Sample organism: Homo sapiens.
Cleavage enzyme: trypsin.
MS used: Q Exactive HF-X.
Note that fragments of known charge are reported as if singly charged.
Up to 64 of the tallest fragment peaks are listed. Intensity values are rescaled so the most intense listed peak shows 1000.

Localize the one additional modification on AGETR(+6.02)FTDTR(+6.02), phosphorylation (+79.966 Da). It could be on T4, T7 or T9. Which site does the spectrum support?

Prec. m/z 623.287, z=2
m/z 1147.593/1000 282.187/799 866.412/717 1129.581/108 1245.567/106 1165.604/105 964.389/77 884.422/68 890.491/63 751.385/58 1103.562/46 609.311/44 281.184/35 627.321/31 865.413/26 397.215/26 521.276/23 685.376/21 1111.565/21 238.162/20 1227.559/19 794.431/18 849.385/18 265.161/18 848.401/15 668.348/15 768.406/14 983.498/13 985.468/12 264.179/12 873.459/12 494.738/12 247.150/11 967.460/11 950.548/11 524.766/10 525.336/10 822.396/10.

The observation of y2 at 282.187, y3 at 397.215 and b8 at 964.389 is consistent with T7 and inconsistent with T9. The modification must be on T7, not on T4, to fit b5 at 521.276 and b6 at 668.348. The modification lies on T7, hence AGETR(+6.02)FT(+79.97)DTR(+6.02).

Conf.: 99%
Identified fragments: 264.179 is y2-H2O, 265.161 is y2-NH3, 282.187 is y2, 397.215 is y3, 494.738 is y7++, 521.276 is b5, 627.321 is y5-H3PO4, 668.348 is b6, 751.385 is b7-H3PO4, 866.412 is b8-H3PO4, 890.491 is y7-H3PO4, 964.389 is b8, 967.460 is b9-H3PO4, 1245.567 is p